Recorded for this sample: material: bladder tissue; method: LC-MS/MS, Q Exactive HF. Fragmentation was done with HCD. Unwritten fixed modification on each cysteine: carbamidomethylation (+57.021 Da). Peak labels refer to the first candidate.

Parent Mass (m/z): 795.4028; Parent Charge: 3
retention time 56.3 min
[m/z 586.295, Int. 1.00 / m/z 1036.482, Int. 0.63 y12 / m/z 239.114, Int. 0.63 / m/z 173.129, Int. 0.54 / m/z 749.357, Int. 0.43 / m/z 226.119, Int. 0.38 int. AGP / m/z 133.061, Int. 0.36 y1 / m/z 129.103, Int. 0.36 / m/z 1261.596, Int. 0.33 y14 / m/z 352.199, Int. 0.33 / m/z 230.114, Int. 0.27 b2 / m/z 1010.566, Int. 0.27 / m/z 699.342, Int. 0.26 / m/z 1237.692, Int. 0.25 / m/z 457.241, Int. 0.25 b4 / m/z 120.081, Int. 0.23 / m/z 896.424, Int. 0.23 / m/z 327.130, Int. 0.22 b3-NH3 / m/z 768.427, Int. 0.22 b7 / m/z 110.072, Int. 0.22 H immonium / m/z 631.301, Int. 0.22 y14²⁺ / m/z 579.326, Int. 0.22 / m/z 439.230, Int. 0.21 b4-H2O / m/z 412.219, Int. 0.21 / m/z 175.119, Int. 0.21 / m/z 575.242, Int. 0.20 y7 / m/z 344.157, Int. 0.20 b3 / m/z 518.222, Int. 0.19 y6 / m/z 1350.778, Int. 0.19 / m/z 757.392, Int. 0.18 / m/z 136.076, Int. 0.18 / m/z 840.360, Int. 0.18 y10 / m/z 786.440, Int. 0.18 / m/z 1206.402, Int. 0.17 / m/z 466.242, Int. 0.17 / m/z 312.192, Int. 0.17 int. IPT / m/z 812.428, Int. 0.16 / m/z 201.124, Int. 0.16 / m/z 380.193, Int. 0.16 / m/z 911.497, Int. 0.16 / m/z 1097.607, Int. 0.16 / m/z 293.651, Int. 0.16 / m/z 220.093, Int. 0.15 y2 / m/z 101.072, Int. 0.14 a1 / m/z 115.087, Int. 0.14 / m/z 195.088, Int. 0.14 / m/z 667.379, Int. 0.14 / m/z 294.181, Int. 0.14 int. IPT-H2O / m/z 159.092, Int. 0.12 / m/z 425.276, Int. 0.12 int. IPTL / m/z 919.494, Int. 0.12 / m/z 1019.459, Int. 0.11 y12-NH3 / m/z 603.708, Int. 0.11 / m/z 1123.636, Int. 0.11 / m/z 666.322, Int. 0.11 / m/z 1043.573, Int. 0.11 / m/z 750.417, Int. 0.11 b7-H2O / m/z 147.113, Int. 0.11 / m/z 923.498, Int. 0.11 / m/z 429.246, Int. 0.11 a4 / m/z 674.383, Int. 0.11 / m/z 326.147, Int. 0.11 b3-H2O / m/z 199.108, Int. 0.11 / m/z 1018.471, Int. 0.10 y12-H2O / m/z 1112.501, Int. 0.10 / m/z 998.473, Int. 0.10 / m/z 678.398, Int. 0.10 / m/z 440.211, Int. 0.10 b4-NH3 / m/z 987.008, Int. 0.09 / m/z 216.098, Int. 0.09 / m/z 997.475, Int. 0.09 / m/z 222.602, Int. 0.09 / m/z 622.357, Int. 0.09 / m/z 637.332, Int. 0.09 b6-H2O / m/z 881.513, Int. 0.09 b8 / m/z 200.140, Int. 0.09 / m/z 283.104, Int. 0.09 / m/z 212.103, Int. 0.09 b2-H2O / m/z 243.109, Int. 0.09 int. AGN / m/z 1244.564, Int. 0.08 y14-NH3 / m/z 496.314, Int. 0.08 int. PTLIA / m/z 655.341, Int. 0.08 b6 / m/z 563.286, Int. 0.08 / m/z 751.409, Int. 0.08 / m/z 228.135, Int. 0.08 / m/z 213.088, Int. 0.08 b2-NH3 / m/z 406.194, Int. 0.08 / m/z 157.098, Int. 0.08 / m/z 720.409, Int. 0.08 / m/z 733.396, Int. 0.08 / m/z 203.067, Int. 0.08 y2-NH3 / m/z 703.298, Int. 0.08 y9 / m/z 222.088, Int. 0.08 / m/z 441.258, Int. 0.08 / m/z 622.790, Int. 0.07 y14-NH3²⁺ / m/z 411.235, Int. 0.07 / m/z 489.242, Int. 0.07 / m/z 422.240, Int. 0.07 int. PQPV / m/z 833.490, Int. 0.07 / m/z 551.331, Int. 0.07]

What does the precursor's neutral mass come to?
2383.187 Da, from (m/z − 1.00728) × 3.

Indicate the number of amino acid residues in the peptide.
It has 25 residues.

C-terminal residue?
It is asparagine (N).

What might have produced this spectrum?
QTNIPTLIAGNPQPVHGAGPGSGSN
Confidence: high, 99%